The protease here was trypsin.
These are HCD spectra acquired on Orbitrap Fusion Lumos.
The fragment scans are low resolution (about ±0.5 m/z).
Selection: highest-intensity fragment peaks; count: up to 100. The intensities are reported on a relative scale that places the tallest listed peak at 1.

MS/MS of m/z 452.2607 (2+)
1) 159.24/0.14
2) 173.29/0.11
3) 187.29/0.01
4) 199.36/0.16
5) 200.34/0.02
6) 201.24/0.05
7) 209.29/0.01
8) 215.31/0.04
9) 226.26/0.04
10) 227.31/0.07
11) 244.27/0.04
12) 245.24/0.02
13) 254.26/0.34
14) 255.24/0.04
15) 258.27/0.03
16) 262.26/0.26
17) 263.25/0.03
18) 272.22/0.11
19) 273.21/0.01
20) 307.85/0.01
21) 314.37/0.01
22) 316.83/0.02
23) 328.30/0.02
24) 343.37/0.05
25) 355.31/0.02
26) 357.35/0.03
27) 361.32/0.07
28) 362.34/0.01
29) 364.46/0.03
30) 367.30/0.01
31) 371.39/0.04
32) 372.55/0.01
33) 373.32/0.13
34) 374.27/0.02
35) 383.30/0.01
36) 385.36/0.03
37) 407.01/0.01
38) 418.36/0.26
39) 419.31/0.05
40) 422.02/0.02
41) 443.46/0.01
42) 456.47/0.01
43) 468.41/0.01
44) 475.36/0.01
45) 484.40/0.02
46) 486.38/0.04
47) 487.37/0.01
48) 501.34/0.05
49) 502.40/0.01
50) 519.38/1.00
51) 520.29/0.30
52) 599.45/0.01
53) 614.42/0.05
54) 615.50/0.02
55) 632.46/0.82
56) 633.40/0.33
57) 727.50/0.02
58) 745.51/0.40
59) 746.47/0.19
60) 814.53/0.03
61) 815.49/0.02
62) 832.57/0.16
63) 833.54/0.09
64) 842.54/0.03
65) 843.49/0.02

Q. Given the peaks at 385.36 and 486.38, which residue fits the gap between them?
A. The spacing comes out at 101.02. That corresponds to threonine (T), residue mass 101.05.

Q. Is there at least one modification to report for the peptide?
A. No, there is none to report.

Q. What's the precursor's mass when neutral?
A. 902.507 Da, from (m/z − 1.00728) × 2.

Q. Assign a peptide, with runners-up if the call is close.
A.
  ASLITGVDK | 0.99

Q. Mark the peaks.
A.
159.24: b2
254.26: b3-H2O
262.26: y2
272.22: b3
343.37: y3-H2O
357.35: a4
361.32: y3
362.34: y3 M+1
373.32: y7++
385.36: b4
418.36: y4
419.31: y4 M+1
486.38: b5
487.37: b5 M+1
501.34: y5-H2O
519.38: y5
520.29: y5 M+1
614.42: y6-H2O
632.46: y6
633.40: y6 M+1
745.51: y7
746.47: y7 M+1
814.53: y8-H2O
815.49: y8-H2O M+1
832.57: y8
833.54: y8 M+1

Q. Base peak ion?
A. m/z 519.38 is y5: the last 5 residues (TGVDK), charge 1+.

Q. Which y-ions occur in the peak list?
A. y2, y3, y4, y5, y6, y7 and y8.

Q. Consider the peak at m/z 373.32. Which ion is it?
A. The peak at m/z 373.32 comes from y7++, that is, the last 7 residues (LITGVDK), charge 2+.

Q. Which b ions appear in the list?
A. b2, b3, b4 and b5.